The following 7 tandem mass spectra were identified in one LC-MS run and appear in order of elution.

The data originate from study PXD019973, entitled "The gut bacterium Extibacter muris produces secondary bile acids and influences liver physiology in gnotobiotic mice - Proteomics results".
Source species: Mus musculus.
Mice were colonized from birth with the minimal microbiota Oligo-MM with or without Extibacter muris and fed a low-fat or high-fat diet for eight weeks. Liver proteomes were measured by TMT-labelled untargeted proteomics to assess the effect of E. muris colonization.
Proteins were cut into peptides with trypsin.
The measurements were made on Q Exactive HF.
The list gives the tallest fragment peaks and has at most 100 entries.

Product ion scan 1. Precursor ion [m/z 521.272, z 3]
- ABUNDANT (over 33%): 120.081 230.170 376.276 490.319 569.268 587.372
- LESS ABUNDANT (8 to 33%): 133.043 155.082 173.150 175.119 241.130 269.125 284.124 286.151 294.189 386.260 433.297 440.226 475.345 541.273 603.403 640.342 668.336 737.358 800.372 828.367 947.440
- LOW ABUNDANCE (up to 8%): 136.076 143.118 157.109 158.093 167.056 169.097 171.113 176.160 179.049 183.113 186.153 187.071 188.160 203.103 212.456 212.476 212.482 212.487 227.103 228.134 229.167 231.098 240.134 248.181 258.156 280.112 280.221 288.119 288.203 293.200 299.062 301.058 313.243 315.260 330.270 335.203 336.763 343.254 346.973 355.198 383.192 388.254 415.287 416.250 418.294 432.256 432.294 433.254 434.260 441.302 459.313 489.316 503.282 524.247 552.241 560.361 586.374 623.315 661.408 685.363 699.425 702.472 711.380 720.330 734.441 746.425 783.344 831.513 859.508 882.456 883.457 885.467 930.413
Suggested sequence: REPGEVC[Carbamidomethyl]FPGGK[TMT6plex] (0.99)
Explained peaks:
- y1, 376.276
- y2, 433.297
- y3, 490.319
- y4, 587.372
- y4^2+, 294.189
- y5, 734.441
- b2, 286.151
- b4, 440.226
- b5, 569.268
- b6, 668.336
- b7, 828.367
- y2-H2O, 415.287
- b2-NH3, 269.125
- b5-NH3, 552.241
- a2, 258.156
- a5, 541.273
- a6, 640.342
- a7, 800.372
- int. PG, 155.082
- int. GE, 187.071
- int. EP, 227.103
- int. EPG, 284.124
- int. PGEV, 383.192
- imm(F), 120.081
- imm(C(cam)), 133.043
- tag ion, 230.170

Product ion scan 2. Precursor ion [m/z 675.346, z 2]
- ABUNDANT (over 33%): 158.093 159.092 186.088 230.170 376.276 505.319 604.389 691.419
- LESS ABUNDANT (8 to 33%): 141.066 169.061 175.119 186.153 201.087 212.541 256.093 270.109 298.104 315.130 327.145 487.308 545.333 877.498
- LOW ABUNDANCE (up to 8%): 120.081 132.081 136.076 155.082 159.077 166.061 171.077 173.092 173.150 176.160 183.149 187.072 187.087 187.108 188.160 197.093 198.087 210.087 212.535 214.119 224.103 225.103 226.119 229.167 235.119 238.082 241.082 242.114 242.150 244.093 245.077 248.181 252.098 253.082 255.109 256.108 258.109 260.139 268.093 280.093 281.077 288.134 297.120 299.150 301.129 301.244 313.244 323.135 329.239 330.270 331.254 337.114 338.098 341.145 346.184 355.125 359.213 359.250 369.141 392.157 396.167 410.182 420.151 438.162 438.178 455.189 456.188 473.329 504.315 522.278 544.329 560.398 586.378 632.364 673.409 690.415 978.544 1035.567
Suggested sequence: NAEGTWSVEK[TMT6plex] (0.99)
Explained peaks:
- y1, 376.276
- y2, 505.319
- y3, 604.389
- y4, 691.419
- y5, 877.498
- y6, 978.544
- y7, 1035.567
- b2, 186.088
- b3, 315.130
- y1-NH3, 359.250
- y2-H2O, 487.308
- y3-H2O, 586.378
- y4-H2O, 673.409
- b2-NH3, 169.061
- b3-H2O, 297.120
- b3-NH3, 298.104
- b4-NH3, 355.125
- b5-H2O, 455.189
- a2, 158.093
- int. GT-H2O, 141.066
- int. GT, 159.077
- int. AE-CO, 173.092
- int. EG, 187.072
- int. SV, 187.108
- int. AE, 201.087
- int. AEG, 258.109
- int. TW-CO, 260.139
- int. TW, 288.134
- imm(W), 159.092
- tag ion, 230.170

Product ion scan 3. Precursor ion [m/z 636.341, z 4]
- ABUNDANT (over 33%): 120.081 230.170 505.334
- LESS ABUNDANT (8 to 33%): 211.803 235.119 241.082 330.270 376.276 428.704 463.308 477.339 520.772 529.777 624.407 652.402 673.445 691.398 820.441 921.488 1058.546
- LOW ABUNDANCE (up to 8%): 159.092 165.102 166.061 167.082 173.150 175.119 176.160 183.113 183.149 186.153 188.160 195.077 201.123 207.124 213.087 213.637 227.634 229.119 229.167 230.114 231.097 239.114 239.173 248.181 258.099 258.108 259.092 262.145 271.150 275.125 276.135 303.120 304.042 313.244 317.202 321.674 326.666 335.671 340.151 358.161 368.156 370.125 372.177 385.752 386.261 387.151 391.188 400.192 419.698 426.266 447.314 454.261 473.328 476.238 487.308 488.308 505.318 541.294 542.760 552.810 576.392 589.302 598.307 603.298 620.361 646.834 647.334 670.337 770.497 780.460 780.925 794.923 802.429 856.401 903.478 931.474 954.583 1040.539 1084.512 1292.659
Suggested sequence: K[TMT6plex]FFQEEVIPHHTEWEK[TMT6plex] (0.95)
Explained peaks:
- y1, 376.276
- y2, 505.318
- y3, 691.398
- y4, 820.441
- y5, 921.488
- y6, 1058.546
- y6^2+, 529.777
- y7^2+, 598.307
- y8, 1292.659
- y8^2+, 646.834
- b2, 505.334
- b3, 652.402
- b4, 780.460
- b11^3+, 541.294
- y2-H2O, 487.308
- y4-H2O, 802.429
- y5-H2O, 903.478
- y6-H2O, 1040.539
- y6-H2O^2+, 520.772
- y7-H2O^2+, 589.302
- b2-NH3, 488.308
- a1, 330.270
- a2, 477.339
- a3, 624.407
- int. EV-CO, 201.123
- int. PH-CO, 207.124
- int. TE-H2O, 213.087
- int. EV, 229.119
- int. QE-CO, 230.114
- int. TE, 231.097
- int. PH, 235.119
- int. HT, 239.114
- int. EE-H2O, 241.082
- int. QE, 258.108
- int. EE, 259.092
- int. HH, 275.125
- int. FQ, 276.135
- int. EEV-H2O, 340.151
- int. EEV, 358.161
- int. HTE, 368.156
- int. PHH, 372.177
- int. QEE, 387.151
- imm(F), 120.081
- imm(W), 159.092
- tag ion, 230.170
- y8^2+ 13C, 647.334

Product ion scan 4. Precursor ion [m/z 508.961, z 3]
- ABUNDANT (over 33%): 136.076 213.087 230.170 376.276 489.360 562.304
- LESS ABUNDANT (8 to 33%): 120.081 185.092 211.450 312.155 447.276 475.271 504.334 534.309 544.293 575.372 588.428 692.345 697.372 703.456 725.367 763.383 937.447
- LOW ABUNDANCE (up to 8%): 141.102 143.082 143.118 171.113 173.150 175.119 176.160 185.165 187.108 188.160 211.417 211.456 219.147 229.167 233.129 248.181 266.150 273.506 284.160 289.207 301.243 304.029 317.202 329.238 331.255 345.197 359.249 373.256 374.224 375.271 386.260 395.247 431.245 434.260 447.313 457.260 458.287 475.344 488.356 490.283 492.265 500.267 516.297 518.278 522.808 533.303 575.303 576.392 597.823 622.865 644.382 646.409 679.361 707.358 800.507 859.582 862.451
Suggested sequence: [TMT6plex]-SGTSYPDVLK[TMT6plex] (0.99)
Explained peaks:
- y1, 376.276
- y2, 489.360
- y3, 588.428
- y4, 703.456
- y5, 800.507
- b1, 317.202
- b2, 374.224
- b3, 475.271
- b4, 562.304
- b5, 725.367
- b7, 937.447
- y1-NH3, 359.249
- b3-H2O, 457.260
- b4-H2O, 544.293
- b5-H2O, 707.358
- a1, 289.207
- a3, 447.276
- a4, 534.309
- a5, 697.372
- int. PD-CO, 185.092
- int. PD, 213.087
- int. PDV, 312.155
- imm(Y), 136.076
- tag ion, 230.170

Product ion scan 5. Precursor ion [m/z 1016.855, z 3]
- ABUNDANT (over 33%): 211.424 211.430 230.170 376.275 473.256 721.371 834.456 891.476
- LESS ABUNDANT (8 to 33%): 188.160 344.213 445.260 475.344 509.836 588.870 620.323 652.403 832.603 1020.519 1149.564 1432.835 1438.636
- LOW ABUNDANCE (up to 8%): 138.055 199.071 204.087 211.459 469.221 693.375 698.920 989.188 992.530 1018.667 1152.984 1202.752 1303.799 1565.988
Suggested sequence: [TMT6plex]-NEFTLGEEC[Carbamidomethyl]ELETM[Oxidation]TGEK[TMT6plex]VK[TMT6plex] isolated at M+1 (0.99)
Explained peaks:
- y1, 376.275
- y2, 475.344
- y3, 832.603
- y5, 1018.667
- y5^2+, 509.836
- b1, 344.213
- b2, 473.256
- b3, 620.323
- b4, 721.371
- b5, 834.456
- b6, 891.476
- b7, 1020.519
- b8, 1149.564
- b10, 1438.636
- y7-CH4SO, 1202.752
- y8-CH4SO, 1303.799
- y9-CH4SO, 1432.835
- a2, 445.260
- a4, 693.375
- a7, 992.530
- tag ion, 230.170

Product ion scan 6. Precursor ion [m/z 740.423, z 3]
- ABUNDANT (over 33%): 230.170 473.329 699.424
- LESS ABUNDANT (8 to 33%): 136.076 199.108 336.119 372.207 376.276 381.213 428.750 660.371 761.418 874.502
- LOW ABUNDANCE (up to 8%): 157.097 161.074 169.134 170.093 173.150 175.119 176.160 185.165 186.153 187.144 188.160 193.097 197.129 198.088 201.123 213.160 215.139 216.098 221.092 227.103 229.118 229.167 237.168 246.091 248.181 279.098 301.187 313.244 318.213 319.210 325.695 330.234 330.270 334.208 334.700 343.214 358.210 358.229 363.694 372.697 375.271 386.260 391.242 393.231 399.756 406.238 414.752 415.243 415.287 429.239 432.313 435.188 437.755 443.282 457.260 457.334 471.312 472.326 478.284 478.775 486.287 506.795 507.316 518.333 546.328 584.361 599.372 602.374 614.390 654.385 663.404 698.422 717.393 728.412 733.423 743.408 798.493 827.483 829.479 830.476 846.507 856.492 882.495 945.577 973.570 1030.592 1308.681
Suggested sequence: K[TMT6plex]GMNTLVGYDLVPEPK[TMT6plex] (0.99)
Explained peaks:
- y1, 376.276
- y2, 473.329
- y2^2+, 237.168
- y3, 602.374
- y4, 699.424
- y5, 798.493
- b2, 415.287
- b3, 546.328
- b4, 660.371
- b5, 761.418
- b5^2+, 381.213
- b6, 874.502
- b6^2+, 437.755
- b7, 973.570
- b8, 1030.592
- b10, 1308.681
- y3-H2O, 584.361
- b5-H2O, 743.408
- b5-H2O^2+, 372.207
- b5-NH3^2+, 372.697
- b6-H2O, 856.492
- b6-H2O^2+, 428.750
- b6-NH3^2+, 429.239
- b7-H2O^2+, 478.284
- b7-NH3^2+, 478.775
- b8-H2O^2+, 506.795
- a1, 330.270
- a3, 518.333
- a5, 733.423
- a6, 846.507
- a7, 945.577
- int. VG, 157.097
- int. VP-CO, 169.134
- int. LV-CO, 185.165
- int. TL-CO, 187.144
- int. GY-CO, 193.097
- int. VP, 197.129
- int. NT-H2O, 198.088
- int. PE-CO, 199.108
- int. DL-CO, 201.123
- int. LV, 213.160
- int. TL, 215.139
- int. NT, 216.098
- int. GY, 221.092
- int. PE, 227.103
- int. DL, 229.118
- int. MN, 246.091
- int. YD, 279.098
- int. GYD, 336.119
- int. VGYD, 435.188
- imm(Y), 136.076
- tag ion, 230.170

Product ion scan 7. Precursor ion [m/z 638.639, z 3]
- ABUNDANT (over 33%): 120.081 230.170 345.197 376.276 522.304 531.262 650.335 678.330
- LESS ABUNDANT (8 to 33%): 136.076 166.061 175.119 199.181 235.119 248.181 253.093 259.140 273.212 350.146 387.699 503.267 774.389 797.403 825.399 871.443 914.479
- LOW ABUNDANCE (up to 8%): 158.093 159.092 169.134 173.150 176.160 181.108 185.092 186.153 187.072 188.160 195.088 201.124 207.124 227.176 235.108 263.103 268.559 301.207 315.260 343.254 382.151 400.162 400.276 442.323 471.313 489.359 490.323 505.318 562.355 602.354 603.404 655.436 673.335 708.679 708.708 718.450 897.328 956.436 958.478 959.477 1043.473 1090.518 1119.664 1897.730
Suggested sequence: [TMT6plex]-N[Deamidated]GEFFMSPHDFVTR (0.99)
Explained peaks:
- y1, 175.119
- y4, 522.304
- y6, 774.389
- y6^2+, 387.699
- y7, 871.443
- y8, 958.478
- b1, 345.197
- b3, 531.262
- b4, 678.330
- b5, 825.399
- b6, 956.436
- b7, 1043.473
- y1-NH3, 158.093
- y2-NH3, 259.140
- a3, 503.267
- a4, 650.335
- a5, 797.403
- int. SP, 185.092
- int. GE, 187.072
- int. VT, 201.124
- int. PH-CO, 207.124
- int. DF-CO, 235.108
- int. PH, 235.119
- int. HD, 253.093
- int. DF, 263.103
- int. PHD, 350.146
- int. HDF, 400.162
- imm(F), 120.081
- tag ion, 230.170
- y8 13C, 959.477